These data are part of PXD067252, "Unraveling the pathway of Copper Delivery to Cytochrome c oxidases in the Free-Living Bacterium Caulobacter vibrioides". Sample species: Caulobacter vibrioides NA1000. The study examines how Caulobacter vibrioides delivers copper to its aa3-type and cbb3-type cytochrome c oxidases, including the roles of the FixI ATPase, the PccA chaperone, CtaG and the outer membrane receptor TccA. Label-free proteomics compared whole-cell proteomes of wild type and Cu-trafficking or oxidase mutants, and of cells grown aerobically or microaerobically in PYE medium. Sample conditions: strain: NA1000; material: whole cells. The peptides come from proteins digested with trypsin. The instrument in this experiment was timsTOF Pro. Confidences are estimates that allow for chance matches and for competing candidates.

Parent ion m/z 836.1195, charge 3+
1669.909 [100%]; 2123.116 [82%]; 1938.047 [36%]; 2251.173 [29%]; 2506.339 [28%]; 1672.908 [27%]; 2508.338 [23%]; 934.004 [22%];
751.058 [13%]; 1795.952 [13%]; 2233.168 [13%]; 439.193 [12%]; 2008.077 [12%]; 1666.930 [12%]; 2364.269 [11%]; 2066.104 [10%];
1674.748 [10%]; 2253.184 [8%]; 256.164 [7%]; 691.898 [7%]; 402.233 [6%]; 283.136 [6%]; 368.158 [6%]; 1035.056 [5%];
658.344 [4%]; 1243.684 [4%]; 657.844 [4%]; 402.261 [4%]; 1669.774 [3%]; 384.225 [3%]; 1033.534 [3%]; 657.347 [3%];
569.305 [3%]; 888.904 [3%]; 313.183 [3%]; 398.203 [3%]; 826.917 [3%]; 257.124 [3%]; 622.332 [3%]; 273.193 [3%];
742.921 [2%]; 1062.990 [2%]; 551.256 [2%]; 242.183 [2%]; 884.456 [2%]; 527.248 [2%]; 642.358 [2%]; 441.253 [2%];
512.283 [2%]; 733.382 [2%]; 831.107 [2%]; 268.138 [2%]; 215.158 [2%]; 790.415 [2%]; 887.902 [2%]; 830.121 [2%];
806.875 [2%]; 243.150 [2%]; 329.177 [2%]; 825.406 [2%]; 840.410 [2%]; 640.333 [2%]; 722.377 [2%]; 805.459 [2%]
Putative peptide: AAIQGGAAAEGQVRPGSNAAEVVIAAK
Posterior probability: 90%
PTMs: none
Formula: C106H180N34O36
Theoretical neutral mass: 2505.3299 Da
Precursor mass error: +2.7 ppm
Share of listed intensity explained: 49%
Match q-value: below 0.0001
Source protein: Bifunctional uridylyltransferase/uridylyl-removing enzyme (glnD, B8GWX0)
Organism: Caulobacter vibrioides
Measured neutral mass: 2505.337 Da
What each peak is:
- 256.164: b3+
- 257.124: int. NAA
- 384.225: b4+
- 441.253: b5+
- 569.305: b7+
- 622.332: b8-H2O+
- 640.333: b8+
- 691.898: y14++
- 805.459: y16++
- 830.121: precursor-H2O+++
- 840.410: b10+
- 934.004: y19++
- 1033.534: y22++
- 1666.930: y17+
- 1795.952: y18+
- 1938.047: y20+
- 2066.104: y22+
- 2123.116: y23+
- 2233.168: y24-H2O+
- 2251.173: y24+
- 2364.269: y25+
- 2506.339: precursor+